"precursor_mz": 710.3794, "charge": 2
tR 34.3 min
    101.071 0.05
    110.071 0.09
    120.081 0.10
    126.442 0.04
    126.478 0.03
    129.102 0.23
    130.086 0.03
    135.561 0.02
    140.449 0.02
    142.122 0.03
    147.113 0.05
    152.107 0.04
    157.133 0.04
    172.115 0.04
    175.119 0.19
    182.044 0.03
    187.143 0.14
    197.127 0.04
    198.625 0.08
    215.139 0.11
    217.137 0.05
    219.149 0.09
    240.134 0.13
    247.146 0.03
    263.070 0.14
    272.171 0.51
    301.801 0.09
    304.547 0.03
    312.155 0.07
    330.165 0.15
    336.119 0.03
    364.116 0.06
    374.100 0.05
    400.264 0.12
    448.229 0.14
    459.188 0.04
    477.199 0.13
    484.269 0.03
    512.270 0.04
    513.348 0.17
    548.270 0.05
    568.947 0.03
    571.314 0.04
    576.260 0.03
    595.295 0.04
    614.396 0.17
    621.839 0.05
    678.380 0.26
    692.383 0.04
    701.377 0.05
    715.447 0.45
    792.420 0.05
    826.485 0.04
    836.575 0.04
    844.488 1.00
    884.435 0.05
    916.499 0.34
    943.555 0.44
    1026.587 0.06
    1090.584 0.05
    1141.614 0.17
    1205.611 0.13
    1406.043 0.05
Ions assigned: 175.119 is y1, 187.143 is a2, 197.127 is b2-H2O, 215.139 is b2, 263.070 is internal-DM(ox), 272.171 is y2, 312.155 is b3-H2O, 330.165 is b3, 364.116 is internal-TDM(ox), 400.264 is y3, 459.188 is b4-H2O, 477.199 is b4, 512.270 is b5-CH4SO, 513.348 is y4, 548.270 is a5, 576.260 is b5, 614.396 is y5, 678.380 is precursor-CH4SO 2+, 701.377 is precursor-H2O 2+, 715.447 is y6, 826.485 is y7-H2O, 844.488 is y7, 943.555 is y8, 1026.587 is y9-CH4SO, 1090.584 is y9, 1141.614 is y10-CH4SO, 1205.611 is y10
Ranking: {"LTDM(ox)VETTLKPR": "99%"}
Modifications: oxidation on M4
Formula: C60H106N16O21S
Mass error: +0.2 ppm
Bonds covered: 10 of 11
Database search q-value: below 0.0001
Species: Sordaria macrospora

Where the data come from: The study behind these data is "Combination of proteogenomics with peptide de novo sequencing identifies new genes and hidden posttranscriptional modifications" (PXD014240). Derived from Sordaria macrospora. The sample: strain: R19027 (wild type); genotype: wild type; genome: PRJNA391581; material: mycelium; time: 7 days; medium: BMM liquid medium; method: trypsin digestion, pH 8. Proteolysis: trypsin.